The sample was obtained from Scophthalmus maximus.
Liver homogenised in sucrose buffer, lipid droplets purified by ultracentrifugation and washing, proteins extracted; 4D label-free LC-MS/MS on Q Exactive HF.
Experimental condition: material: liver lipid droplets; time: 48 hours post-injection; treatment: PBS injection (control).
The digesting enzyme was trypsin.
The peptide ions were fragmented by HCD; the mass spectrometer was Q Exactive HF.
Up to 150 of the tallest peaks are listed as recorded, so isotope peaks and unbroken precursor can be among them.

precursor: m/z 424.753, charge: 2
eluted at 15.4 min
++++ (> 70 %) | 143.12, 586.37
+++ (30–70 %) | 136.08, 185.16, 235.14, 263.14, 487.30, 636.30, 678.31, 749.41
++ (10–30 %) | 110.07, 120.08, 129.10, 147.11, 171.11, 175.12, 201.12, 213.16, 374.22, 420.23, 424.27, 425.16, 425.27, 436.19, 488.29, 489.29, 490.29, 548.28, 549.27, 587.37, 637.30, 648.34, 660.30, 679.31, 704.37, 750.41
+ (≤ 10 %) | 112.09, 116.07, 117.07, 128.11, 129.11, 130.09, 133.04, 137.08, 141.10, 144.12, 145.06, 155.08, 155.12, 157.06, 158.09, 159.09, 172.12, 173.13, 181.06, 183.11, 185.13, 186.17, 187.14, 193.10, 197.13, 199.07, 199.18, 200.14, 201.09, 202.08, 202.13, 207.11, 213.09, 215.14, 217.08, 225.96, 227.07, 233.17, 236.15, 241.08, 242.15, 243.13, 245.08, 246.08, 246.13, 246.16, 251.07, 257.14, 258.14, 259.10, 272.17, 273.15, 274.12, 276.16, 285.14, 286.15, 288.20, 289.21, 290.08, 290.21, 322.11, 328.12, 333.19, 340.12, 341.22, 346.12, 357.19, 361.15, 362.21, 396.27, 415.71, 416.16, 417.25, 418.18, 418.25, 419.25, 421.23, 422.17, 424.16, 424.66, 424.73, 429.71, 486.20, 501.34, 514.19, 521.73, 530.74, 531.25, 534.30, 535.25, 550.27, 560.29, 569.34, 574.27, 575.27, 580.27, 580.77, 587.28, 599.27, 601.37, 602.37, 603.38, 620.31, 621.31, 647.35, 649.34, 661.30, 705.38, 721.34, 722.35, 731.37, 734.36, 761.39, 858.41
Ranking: {"VYVIQAR": 0.75}
Precursor neutral mass: 847.491 Da
Assignments: imm(R-NH3) 112.09; imm(R) 129.11; imm(Y) 136.08; imm(Y) 13C 137.08; y(1)-NH3 158.09; y(1) 175.12; a(2) 235.14; a(2) 13C 236.15; y(2) 246.16; b(2) 263.14; internal-VIQ 341.22; y(3)-NH3 357.19; b(3) 362.21; y(3) 374.22; y(4) 487.30; y(5)-NH3 569.34; y(5) 586.37; y(5) 13C 587.37